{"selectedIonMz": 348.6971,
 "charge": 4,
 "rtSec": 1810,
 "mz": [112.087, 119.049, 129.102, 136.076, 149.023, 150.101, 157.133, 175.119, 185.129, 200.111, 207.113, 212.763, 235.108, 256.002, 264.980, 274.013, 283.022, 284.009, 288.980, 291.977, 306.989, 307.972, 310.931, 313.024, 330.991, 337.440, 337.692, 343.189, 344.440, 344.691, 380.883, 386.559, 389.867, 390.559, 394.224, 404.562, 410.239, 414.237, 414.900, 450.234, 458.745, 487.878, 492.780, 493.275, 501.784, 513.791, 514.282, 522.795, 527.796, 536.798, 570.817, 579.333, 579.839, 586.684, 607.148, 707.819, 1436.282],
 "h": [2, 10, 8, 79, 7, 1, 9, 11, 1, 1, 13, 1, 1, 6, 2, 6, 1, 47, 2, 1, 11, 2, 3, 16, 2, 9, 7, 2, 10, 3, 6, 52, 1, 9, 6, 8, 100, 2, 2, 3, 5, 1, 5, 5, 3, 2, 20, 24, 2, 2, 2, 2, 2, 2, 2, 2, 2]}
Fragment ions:
  175.12 y1+
  394.22 y5++
  458.75 y6++
  522.80 y7++
  579.33 y8++
  386.56 y8+++
  410.24 y9+++
  235.11 b2+
  450.23 y6-NH3++
  513.79 y7-H2O++
  514.28 y7-NH3++
  570.82 y8-NH3++
  207.11 a2+
  344.44 prec-NH3++++
  157.13 int(AL-CO)
  185.13 int(AL)
  343.19 int(RW)
  112.09 imm R-NH3
  136.08 imm Y
  344.69 prec-NH3++++ M+1
  579.84 y8++ M+1
Rank 1: YALKERWNRR, near certain, 99%
Mods: none | Formula: C62H98N22O15 | Precursor mass error: +0.8 ppm | Share of listed intensity explained: 64% | Neutral mass: 1390.759 Da | Residues whose order the peaks leave open: R6-R9

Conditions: Organism of origin: Homo sapiens. Protein digestion was performed with trypsin. Tandem mass spectra were obtained by HCD.